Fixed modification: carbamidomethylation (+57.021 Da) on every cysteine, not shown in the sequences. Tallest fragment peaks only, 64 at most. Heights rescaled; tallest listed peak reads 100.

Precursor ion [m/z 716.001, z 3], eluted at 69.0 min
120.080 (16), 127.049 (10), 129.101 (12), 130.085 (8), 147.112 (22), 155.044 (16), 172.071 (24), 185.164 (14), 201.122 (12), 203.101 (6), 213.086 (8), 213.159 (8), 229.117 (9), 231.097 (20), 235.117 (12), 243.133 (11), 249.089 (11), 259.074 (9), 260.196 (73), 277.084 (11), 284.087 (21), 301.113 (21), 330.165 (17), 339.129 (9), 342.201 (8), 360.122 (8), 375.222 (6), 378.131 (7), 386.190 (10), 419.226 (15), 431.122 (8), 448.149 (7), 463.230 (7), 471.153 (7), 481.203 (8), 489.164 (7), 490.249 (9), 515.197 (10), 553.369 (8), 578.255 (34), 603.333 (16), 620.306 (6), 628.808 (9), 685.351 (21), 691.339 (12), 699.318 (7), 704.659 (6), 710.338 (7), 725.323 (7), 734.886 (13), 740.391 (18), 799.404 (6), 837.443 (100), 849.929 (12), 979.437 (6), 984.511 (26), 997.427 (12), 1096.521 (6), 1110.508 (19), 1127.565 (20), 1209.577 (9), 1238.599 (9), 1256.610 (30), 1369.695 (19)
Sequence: GNEM(+15.99)TEVIEE(+14.02)FPHLDDIK
Posterior probability: 0.85
Close rivals: GNEM(+15.99)TEVIE(+14.02)EFPHLDDIK 0.05
The fragments leave the site open.
Modifications: oxidation on M4 and methylation on E10; Elemental formula: C93H144N22O34S; Calculated mass: 2144.9936 Da; Share of listed intensity explained: 85%; Neutral mass: 2144.981 Da
Ion assignments under the best match: 837.443 is y7; 260.196 is y2; 578.255 is PHLDD internal; 1256.610 is y10; 984.511 is y8; 172.071 is b2; 147.112 is y1; 685.351 is y11^2; 301.113 is b3; 284.087 is b3-NH3; 231.097 is TE internal; 1127.565 is y9; 1369.695 is y11; 740.391 is y6; 330.165 is TEV internal; 155.044 is b2-NH3; 603.333 is y5; 120.080 is imm(F); 419.226 is y7^2; 185.164 is VI-CO internal; 734.886 is y12^2; 129.101 is y1-H2O; 691.339 is PHLDDI internal; 235.117 is PH internal; 849.929 is y14^2; 201.122 is EV-CO internal; 243.133 is IE internal; 249.089 is M(+15.99)T internal; 277.084 is EM(+15.99) internal; 386.190 is IEE(+14.02) internal; 259.074 is EM(+15.99)-H2O internal; 1238.599 is y10-H2O; 490.249 is y4; 229.117 is EV internal; 628.808 is y10^2; 431.122 is b4-NH3; 130.085 is y1-NH3; 481.203 is HLDD internal; 213.086 is TE-H2O internal; 213.159 is VI internal; 360.122 is EM(+15.99)T-H2O internal; 342.201 is EVI internal; 463.230 is PHLD internal; 378.131 is EM(+15.99)T internal; 448.149 is b4; 799.404 is y13^2; 375.222 is y3; 203.101 is TE-CO internal

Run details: Sample origin: Methanococcus maripaludis. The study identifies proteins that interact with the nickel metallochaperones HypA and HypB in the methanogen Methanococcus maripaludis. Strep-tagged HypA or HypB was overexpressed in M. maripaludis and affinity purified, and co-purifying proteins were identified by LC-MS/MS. Recorded for this sample: material: Strep-Tactin affinity-purified protein complexes. The proteins were cleaved with trypsin. The mass spectrometer used for acquisition was Orbitrap Fusion Lumos.